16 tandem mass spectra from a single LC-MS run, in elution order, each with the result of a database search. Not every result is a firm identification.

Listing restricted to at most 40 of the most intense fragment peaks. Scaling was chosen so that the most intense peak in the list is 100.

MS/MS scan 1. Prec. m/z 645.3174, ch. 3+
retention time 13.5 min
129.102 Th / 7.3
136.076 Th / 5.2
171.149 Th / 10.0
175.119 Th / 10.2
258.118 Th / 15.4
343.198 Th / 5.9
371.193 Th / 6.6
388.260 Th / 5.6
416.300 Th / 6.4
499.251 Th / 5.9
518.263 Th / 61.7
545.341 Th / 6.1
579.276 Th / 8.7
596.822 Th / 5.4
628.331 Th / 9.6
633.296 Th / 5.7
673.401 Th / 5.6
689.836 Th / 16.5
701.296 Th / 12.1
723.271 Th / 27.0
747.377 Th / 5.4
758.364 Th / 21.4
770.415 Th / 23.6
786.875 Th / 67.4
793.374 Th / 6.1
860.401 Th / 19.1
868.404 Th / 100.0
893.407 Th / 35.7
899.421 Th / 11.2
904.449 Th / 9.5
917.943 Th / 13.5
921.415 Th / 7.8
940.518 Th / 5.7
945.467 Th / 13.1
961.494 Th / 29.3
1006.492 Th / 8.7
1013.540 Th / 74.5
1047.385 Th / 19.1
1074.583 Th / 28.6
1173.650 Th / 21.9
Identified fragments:
| m/z | ion |
|---|---|
| 868.40 | y14^2 |
| 786.88 | y13^2 |
| 518.26 | y8^2 |
| 770.42 | y6-NH3 |
| 758.36 | y12^2 |
| 689.84 | y11^2 |
| 917.94 | y15^2 |
| 899.42 | b8 |
| 175.12 | y1 |
| 171.15 | a2 |
| 579.28 | y14^3 |
| 371.19 | int(QEL) |
| 416.30 | y3 |
| 545.34 | y4 |
| 633.30 | y10^2 |
| 673.40 | y5 |
| 136.08 | imm. Y |
Peptide matches:
  VVYGHLDDPENQELKR plus a sodium ion in place of a proton (+21.982 Da), site not determined (0.90)

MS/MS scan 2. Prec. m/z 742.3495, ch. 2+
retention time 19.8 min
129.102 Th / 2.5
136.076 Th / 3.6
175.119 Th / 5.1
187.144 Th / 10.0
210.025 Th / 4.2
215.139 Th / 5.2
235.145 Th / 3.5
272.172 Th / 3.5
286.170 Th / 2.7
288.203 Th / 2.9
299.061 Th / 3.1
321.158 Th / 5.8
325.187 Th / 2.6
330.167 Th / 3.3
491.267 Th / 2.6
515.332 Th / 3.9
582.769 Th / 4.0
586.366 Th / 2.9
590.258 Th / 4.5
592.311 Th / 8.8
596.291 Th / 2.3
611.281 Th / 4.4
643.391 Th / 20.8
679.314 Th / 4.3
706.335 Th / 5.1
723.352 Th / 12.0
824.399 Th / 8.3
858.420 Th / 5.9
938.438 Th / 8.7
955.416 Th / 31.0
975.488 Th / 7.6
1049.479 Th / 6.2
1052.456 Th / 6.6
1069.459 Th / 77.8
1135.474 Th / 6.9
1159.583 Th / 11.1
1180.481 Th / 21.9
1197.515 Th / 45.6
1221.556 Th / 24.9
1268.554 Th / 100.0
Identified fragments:
| m/z | ion |
|---|---|
| 1221.56 | y11 |
| 723.35 | y6 |
| 592.31 | y5 |
| 938.44 | y8 |
| 824.40 | y7 |
| 1049.48 | y9-H2O |
| 321.16 | y2 |
| 611.28 | y11^2 |
| 582.77 | y10^2 |
| 136.08 | imm. Y |
| 235.15 | a2 |
| 491.27 | y4 |
| 129.10 | y1-H2O |
Peptide matches:
  VYGPENTMTGIC[Propionamide]K (0.75)

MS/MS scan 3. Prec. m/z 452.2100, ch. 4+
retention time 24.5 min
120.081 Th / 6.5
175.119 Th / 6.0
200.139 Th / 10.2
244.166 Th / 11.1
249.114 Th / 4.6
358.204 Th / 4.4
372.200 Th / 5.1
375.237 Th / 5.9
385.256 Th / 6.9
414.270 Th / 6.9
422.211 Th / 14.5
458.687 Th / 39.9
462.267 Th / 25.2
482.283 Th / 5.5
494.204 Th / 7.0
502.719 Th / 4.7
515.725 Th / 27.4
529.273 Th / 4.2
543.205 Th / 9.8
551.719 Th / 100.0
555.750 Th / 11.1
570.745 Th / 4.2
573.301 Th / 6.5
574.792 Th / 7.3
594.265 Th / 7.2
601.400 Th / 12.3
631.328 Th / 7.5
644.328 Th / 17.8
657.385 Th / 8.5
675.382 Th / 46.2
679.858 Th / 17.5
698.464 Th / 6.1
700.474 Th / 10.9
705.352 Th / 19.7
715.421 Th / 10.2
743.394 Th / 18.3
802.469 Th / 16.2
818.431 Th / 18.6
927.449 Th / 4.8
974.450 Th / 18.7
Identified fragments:
| m/z | ion |
|---|---|
| 551.72 | b10^2 |
| 458.69 | b8^2 |
| 462.27 | y4 |
| 422.21 | b4 |
| 543.21 | b10-NH3^2 |
| 494.20 | b9^2 |
| 573.30 | y5-H2O |
| 175.12 | y1 |
| 375.24 | y3 |
| 358.20 | y3-NH3 |
| 570.75 | y10^2 |
Peptide matches:
  NHAVIMPDADIESTVR with a calcium ion in place of two protons (+37.947 Da) (unlocalised) (0.90)

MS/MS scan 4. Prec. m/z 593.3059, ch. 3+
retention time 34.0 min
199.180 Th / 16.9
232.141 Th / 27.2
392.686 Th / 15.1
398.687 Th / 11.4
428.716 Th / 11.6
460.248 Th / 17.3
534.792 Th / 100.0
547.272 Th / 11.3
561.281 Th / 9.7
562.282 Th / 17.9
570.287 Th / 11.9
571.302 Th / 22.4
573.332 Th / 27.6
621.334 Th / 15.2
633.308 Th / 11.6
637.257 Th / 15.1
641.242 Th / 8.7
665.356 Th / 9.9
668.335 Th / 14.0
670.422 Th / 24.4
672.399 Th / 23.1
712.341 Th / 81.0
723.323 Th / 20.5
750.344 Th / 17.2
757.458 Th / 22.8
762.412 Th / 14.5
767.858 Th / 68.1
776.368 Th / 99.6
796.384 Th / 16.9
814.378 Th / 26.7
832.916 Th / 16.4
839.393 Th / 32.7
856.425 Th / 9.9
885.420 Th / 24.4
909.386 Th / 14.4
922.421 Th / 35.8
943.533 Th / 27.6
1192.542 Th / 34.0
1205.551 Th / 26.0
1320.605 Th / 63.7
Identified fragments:
| m/z | ion |
|---|---|
| 776.37 | y15^2 |
| 712.34 | y14^2 |
| 767.86 | y15-NH3^2 |
| 573.33 | y5 |
| 232.14 | y2 |
| 672.40 | y6 |
| 460.25 | y4 |
| 199.18 | a2 |
| 832.92 | y16^2 |
| 633.31 | y12^2 |
Peptide matches:
  LIQSAADEGAQVILDGR plus a sodium ion in place of a proton (+21.982 Da), site not determined (0.90)

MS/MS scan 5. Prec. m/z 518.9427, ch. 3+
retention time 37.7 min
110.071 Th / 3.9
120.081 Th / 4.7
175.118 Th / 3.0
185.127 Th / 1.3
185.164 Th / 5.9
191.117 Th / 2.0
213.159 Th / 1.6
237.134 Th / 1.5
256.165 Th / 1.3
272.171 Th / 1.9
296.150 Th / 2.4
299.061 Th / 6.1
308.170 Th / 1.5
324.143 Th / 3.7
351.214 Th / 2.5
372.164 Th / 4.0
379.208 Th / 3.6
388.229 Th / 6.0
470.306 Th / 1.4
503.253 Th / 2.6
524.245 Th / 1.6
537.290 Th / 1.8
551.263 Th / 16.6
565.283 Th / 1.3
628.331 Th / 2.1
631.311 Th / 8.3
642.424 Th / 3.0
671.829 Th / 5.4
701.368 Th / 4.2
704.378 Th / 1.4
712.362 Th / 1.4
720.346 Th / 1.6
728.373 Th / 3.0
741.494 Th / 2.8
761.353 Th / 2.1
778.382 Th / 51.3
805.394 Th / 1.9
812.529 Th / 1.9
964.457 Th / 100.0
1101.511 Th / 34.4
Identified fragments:
| m/z | ion |
|---|---|
| 964.46 | y7 |
| 778.38 | y6 |
| 1101.51 | y8 |
| 551.26 | y8^2 |
| 631.31 | y5 |
| 388.23 | y3 |
| 185.16 | a2 |
| 671.83 | y11^2 |
| 120.08 | imm. F |
| 110.07 | imm. H |
| 324.14 | int(HW) |
| 379.21 | int(AAVH) |
| 175.12 | y1 |
| 728.37 | y12^2 |
| 503.25 | y4 |
| 296.15 | int(HW-CO) |
| 761.35 | y6-NH3 |
| 213.16 | b2 |
| 237.13 | int(VH) |
| 308.17 | int(AVH) |
| 256.17 | int(LAA) |
| 185.13 | int(LA) |
Peptide matches:
  VLAAVHWFQN[Deamidated]NVR (0.98)
Chemical formula: C72H107N21O18

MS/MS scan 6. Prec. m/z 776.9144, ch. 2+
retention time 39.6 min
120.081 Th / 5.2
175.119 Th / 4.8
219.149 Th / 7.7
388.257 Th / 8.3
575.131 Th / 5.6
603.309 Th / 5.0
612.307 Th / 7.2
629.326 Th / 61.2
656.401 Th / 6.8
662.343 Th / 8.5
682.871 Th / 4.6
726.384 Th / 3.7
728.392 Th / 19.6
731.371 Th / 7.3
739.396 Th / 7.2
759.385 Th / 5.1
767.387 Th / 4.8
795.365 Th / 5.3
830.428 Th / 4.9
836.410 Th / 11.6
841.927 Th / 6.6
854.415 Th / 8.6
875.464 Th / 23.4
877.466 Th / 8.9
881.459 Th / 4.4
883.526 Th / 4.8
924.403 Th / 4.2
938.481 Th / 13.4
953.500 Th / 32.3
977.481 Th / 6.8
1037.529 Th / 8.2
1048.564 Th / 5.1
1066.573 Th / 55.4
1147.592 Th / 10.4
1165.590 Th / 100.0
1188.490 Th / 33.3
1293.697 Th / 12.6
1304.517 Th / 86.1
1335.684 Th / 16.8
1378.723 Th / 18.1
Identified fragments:
| m/z | ion |
|---|---|
| 1165.59 | b11 |
| 1066.57 | y10 |
| 953.50 | y9 |
| 1335.68 | b13 |
| 1293.70 | y12 |
| 836.41 | b8 |
| 854.42 | y8 |
| 388.26 | y4 |
| 1048.56 | y10-H2O |
| 682.87 | y13^2 |
| 726.38 | y14^2 |
Peptide matches:
  TSAQVLVDTIDLGAK with a sodium ion in place of a proton (+21.982 Da); the site is not settled (0.90)

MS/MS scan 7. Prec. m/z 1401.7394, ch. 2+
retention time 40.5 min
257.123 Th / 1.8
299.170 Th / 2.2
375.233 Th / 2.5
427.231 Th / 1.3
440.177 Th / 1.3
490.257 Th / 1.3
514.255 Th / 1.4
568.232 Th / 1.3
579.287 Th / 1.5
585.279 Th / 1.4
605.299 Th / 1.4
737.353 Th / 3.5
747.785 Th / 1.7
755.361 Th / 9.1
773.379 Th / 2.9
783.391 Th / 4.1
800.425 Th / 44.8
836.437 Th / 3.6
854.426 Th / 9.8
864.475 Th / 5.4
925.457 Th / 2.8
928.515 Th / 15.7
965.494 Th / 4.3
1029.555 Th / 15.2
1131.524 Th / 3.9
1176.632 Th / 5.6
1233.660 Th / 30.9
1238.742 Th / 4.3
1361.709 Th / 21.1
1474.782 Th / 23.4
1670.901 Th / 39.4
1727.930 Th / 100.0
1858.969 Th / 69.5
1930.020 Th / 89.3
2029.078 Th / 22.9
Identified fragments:
| m/z | ion |
|---|---|
| 1727.93 | y16 |
| 1930.02 | y18 |
| 1858.97 | y17 |
| 800.43 | y7 |
| 1670.90 | y15 |
| 1233.66 | y11 |
| 1474.78 | y13 |
| 2029.08 | y19 |
| 1361.71 | y12 |
| 928.52 | y8 |
| 1029.56 | y9 |
| 854.43 | b9-H2O |
| 755.36 | b8-H2O |
| 1176.63 | y10 |
| 864.48 | y16^2 |
| 965.49 | y18^2 |
| 783.39 | y7-NH3 |
| 1131.52 | b12 |
| 773.38 | b8 |
| 925.46 | b10-H2O |
| 375.23 | y3 |
| 299.17 | b3 |
| 257.12 | int(QQ) |
| 514.26 | b5 |
| 427.23 | b4 |
| 490.26 | y4 |
Peptide matches:
  AVQQSTGTVAMGPVIQGFTKPVNDLSR selected as M+1 (0.99)
Chemical formula: C121H201N35O39S

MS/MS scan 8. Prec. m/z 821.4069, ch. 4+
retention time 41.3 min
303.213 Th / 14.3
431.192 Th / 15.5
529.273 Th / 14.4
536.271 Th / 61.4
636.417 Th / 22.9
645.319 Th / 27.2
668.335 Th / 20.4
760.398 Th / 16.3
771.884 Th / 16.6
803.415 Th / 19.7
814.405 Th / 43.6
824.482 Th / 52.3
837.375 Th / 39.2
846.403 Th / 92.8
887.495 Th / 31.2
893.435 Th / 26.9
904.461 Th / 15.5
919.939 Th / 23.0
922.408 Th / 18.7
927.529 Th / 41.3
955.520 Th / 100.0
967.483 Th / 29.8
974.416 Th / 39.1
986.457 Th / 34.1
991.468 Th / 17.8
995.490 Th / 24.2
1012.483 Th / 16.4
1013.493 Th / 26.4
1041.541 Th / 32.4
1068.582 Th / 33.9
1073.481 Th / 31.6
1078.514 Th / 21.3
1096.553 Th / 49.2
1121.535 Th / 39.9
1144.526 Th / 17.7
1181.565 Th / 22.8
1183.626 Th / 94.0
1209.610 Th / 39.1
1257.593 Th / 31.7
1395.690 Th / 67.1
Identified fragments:
| m/z | ion |
|---|---|
| 955.52 | b9 |
| 1183.63 | b11 |
| 536.27 | y4 |
| 824.48 | b8 |
| 1096.55 | b21-H2O^2 |
| 927.53 | a9 |
| 837.38 | y7 |
| 974.42 | y8 |
| 986.46 | y18^2 |
| 1257.59 | y11 |
| 1073.48 | y9 |
| 893.44 | y16^2 |
| 1013.49 | b19^2 |
| 636.42 | b6 |
| 1144.53 | y10 |
Peptide matches:
  VR[Methyl]PIGVMGMLDQGEGDDKLIAVHADDPEYK (0.35)

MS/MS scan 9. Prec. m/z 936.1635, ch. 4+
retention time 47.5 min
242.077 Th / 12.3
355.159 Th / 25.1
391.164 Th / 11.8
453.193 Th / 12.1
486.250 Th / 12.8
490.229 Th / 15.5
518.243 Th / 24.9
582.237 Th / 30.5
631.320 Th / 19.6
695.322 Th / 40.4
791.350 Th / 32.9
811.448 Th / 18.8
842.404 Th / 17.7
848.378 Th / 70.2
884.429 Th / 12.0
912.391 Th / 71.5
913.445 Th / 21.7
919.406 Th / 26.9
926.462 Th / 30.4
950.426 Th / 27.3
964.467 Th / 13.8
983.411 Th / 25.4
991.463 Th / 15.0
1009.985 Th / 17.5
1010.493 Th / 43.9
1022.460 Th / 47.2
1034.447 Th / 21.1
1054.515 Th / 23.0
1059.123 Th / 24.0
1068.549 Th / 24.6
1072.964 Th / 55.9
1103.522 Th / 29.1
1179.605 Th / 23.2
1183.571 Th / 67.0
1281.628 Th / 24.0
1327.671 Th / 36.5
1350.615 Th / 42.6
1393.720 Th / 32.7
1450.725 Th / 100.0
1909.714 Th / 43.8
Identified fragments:
| m/z | ion |
|---|---|
| 912.39 | y7 |
| 848.38 | y7-CH4SO |
| 1183.57 | b22^2 |
| 695.32 | y5 |
| 791.35 | y6-CH4SO |
| 582.24 | y4 |
| 919.41 | y8-CH4SO |
| 983.41 | y8 |
| 355.16 | b4-H2O |
| 518.24 | y4-CH4SO |
| 913.45 | b17^2 |
| 631.32 | y5-CH4SO |
| 486.25 | b5 |
| 242.08 | b3-H2O |
| 453.19 | y3 |
Peptide matches:
  N[Deamidated]GSIIEPDSKLDWAANLSHQMGYDDAGC[Carbamidomethyl]IEMM[Oxidation]R (0.50)
  N[Deamidated]GSIIEPDSKLDWAANLSHQMGYDDAGC[Carbamidomethyl]IEM[Oxidation]MR (0.40)

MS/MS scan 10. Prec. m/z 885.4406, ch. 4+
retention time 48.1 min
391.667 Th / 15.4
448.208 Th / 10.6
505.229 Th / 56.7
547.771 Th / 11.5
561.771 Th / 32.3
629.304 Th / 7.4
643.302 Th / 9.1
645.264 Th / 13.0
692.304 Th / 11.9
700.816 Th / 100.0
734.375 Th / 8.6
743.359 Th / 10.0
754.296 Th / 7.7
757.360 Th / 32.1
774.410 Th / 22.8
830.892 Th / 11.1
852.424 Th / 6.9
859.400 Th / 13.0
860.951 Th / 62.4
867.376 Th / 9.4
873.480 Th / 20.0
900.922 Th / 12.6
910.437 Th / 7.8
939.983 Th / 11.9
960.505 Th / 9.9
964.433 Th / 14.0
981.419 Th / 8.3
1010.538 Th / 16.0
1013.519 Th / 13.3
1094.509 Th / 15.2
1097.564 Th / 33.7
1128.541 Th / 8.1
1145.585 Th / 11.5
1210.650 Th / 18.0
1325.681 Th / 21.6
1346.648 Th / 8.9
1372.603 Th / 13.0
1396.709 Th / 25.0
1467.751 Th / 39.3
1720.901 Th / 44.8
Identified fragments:
| m/z | ion |
|---|---|
| 700.82 | b12^2 |
| 860.95 | y17^2 |
| 505.23 | b9^2 |
| 1720.90 | y17 |
| 1467.75 | y14 |
| 1097.56 | y10 |
| 561.77 | b10^2 |
| 757.36 | b13^2 |
| 1396.71 | y13 |
| 774.41 | y7 |
| 1325.68 | y12 |
| 873.48 | y8 |
| 1210.65 | y11 |
| 1010.54 | y9 |
| 391.67 | b7^2 |
| 1013.52 | y20^2 |
| 859.40 | b15^2 |
| 645.26 | b6 |
| 900.92 | b16-H2O^2 |
| 939.98 | y19^2 |
| 692.30 | b12-NH3^2 |
| 830.89 | b14^2 |
| 448.21 | b8^2 |
| 643.30 | b11^2 |
| 734.38 | y14^2 |
Peptide matches:
  M[Oxidation]NS[Dehydrated]QVSHLNLYDLFGTPGVAADISHVNTNAQVK (0.45)
  M[Oxidation]NSQVS[Dehydrated]HLNLYDLFGTPGVAADISHVNTNAQVK (0.45)

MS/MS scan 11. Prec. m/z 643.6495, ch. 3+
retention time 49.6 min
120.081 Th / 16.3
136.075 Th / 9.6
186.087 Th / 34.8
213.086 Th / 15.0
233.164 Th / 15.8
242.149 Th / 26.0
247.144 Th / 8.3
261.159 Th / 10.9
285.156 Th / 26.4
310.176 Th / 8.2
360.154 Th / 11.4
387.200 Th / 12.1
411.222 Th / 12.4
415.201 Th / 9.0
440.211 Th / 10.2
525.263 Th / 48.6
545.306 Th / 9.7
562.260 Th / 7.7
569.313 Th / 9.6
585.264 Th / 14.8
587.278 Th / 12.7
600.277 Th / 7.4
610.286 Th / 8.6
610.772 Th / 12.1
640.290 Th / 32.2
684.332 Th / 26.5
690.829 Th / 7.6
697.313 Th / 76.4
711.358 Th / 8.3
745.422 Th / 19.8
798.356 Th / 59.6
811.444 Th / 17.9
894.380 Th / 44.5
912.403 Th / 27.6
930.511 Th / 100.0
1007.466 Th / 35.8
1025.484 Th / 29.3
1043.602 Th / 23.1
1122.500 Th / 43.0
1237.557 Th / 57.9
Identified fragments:
| m/z | ion |
|---|---|
| 697.31 | y6 |
| 798.36 | y7 |
| 1237.56 | y11 |
| 525.26 | y4 |
| 894.38 | y8-H2O |
| 1122.50 | y10-H2O |
| 1007.47 | y9-H2O |
| 186.09 | b2 |
| 640.29 | y5 |
| 1025.48 | y9 |
| 912.40 | y8 |
| 285.16 | b3 |
| 120.08 | imm. F |
| 233.16 | int(FI-CO) |
| 213.09 | int(PD) |
| 411.22 | y3 |
| 610.77 | y11-NH3^2 |
| 360.15 | int(FPD) |
| 261.16 | int(FI) |
| 440.21 | int(PDLN) |
| 545.31 | b5 |
| 136.08 | imm. Y |
| 415.20 | b4-NH3 |
| 610.29 | y11-H2O^2 |
| 247.14 | int(VF) |
| 310.18 | y2 |
Peptide matches:
  ANVFIFPDLNTGN[Deamidated]NTYK (0.85)
  ANVFIFPDLNTGNN[Deamidated]TYK (0.10)
Chemical formula: C88H129N21O28

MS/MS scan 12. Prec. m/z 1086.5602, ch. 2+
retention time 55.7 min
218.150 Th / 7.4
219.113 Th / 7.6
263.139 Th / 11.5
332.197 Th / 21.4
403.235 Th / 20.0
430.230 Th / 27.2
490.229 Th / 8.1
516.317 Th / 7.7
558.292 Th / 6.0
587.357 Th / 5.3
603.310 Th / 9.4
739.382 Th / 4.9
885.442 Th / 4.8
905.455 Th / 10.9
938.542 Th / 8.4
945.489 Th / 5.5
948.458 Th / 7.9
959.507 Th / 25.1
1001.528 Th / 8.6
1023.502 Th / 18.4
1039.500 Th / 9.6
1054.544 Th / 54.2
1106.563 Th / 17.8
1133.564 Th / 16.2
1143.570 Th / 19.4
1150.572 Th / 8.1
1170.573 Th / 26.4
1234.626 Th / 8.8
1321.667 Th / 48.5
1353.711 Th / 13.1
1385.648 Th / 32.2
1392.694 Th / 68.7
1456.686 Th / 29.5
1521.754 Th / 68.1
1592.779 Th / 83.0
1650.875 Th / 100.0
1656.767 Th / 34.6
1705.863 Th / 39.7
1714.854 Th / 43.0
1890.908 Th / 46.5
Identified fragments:
| m/z | ion |
|---|---|
| 1521.75 | y14-CH4SO |
| 1321.67 | y12-CH4SO |
| 1656.77 | y15 |
| 1385.65 | y12 |
| 1456.69 | y13 |
| 1170.57 | y10 |
| 332.20 | b3 |
| 403.24 | b4 |
| 1023.50 | y9 |
| 516.32 | b5 |
| 219.11 | b2 |
| 218.15 | y2 |
| 587.36 | b6 |
| 885.44 | y16^2 |
Peptide matches:
  AFLALAEASQFPITM[Oxidation]LPDAK with a sodium ion in place of a proton (+21.982 Da); the site is not settled (0.90)

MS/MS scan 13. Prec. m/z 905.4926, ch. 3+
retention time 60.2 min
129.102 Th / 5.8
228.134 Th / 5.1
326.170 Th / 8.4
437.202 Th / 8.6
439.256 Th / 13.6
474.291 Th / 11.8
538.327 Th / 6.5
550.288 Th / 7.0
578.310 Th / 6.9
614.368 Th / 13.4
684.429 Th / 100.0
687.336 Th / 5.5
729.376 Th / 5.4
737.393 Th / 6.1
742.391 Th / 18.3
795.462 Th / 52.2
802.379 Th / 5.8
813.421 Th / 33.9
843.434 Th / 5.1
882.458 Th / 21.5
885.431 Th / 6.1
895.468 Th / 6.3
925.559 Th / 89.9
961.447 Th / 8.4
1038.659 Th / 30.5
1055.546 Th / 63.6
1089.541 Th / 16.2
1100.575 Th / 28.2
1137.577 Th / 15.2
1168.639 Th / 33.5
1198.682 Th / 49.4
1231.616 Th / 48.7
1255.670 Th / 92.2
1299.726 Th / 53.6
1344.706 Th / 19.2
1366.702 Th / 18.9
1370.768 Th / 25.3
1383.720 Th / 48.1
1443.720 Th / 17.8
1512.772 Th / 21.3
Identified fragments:
| m/z | ion |
|---|---|
| 684.43 | y6 |
| 925.56 | y8 |
| 1055.55 | b21-H2O^2 |
| 1299.73 | y11 |
| 795.46 | y7-NH3 |
| 1198.68 | y10 |
| 1231.62 | b13 |
| 1038.66 | y9 |
| 1100.58 | b12 |
| 1370.77 | y12 |
| 1344.71 | b14 |
| 439.26 | int(PIDL) |
| 614.37 | b6 |
| 474.29 | y4 |
| 326.17 | int(PID) |
| 538.33 | int(PIDLV) |
| 895.47 | b18^2 |
| 129.10 | y1-H2O |
| 228.13 | int(GGL) |
| 843.43 | b9 |
Peptide matches:
  AAKPFVN[Deamidated]GGLSGMLATC[Carbamidomethyl]IIQPIDLVK (0.85)
Chemical formula: C122H204N30O35S2

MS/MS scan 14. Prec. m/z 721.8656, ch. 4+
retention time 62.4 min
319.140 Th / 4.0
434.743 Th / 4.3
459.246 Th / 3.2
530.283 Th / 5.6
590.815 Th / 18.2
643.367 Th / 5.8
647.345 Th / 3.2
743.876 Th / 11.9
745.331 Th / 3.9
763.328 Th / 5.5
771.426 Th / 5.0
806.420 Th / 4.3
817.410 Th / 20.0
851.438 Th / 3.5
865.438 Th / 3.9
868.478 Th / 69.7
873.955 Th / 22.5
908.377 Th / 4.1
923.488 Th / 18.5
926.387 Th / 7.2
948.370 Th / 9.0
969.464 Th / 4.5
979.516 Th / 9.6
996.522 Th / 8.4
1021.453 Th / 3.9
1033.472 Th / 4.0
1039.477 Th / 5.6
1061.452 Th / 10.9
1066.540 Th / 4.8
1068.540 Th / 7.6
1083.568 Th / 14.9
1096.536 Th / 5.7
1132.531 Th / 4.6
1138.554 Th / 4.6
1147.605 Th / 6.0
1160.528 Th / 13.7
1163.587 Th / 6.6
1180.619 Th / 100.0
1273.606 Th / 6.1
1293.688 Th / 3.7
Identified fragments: no ion series assigned
Peptide matches: no confident match

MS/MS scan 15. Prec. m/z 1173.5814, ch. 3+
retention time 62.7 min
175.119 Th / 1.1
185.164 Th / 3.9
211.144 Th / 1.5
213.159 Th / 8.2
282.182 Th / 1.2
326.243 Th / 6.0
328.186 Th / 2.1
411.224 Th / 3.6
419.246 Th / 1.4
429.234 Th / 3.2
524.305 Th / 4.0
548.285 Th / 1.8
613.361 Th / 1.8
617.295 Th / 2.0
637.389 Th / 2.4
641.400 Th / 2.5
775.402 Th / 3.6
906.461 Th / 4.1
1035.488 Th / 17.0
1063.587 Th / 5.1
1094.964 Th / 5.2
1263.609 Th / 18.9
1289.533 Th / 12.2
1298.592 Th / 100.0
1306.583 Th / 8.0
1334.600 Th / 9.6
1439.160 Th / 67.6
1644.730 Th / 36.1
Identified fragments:
| m/z | ion |
|---|---|
| 1298.59 | y21^2 |
| 1439.16 | y24^2 |
| 1644.73 | y13 |
| 1263.61 | y10 |
| 1035.49 | y8 |
| 213.16 | b2 |
| 326.24 | b3 |
| 906.46 | y7 |
| 185.16 | a2 |
| 775.40 | y6 |
| 429.23 | int(LVDT) |
| 328.19 | int(LVD) |
| 548.29 | y4 |
| 211.14 | int(PL) |
| 419.25 | y3 |
| 282.18 | int(PLA) |
| 175.12 | y1 |
Peptide matches:
  LVLVDTPLAPYFSENLTHEDLDEMNIEIMR selected as M+1 (0.90)
Chemical formula: C156H245N37O51S2

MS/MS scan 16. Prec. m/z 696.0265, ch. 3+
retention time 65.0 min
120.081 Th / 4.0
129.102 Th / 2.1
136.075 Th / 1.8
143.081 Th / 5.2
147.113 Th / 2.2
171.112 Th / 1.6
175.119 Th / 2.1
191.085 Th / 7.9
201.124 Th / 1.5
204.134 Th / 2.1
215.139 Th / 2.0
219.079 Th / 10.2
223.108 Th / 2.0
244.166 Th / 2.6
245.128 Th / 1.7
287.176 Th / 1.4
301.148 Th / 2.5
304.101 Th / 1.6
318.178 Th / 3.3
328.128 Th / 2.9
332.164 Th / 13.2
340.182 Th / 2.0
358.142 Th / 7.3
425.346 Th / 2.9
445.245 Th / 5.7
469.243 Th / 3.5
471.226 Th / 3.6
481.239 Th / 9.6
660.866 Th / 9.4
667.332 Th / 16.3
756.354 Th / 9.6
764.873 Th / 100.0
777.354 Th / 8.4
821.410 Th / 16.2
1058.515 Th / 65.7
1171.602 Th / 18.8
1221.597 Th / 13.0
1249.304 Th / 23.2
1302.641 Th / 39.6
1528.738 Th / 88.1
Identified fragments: no ion series assigned
Peptide matches: no peptide assigned

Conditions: The material is from Polytomella sp. SAG 198.80. Conditions of this sample: strain: SAG 198.80; material: cells; medium: HBP medium with butyrate (1 gC/L); time: exponential growth phase. Digested with trypsin. Instrument used: Q Exactive HF.